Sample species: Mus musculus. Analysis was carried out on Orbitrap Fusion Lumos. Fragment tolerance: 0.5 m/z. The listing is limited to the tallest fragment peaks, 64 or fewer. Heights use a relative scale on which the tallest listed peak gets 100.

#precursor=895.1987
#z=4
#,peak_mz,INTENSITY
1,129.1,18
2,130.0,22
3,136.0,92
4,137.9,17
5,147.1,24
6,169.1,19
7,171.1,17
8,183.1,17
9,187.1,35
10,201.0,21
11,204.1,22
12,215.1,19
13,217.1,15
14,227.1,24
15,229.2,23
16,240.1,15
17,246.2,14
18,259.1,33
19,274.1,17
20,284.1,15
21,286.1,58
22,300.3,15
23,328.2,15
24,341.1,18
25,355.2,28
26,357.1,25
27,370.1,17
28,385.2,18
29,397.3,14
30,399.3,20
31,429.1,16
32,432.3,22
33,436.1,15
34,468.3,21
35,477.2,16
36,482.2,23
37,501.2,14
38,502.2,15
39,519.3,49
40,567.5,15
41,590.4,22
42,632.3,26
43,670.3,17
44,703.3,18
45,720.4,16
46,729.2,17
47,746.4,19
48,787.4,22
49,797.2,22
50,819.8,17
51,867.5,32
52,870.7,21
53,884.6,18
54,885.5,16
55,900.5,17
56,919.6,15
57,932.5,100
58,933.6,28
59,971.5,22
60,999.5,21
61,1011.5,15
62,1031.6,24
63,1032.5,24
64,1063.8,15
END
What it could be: not identified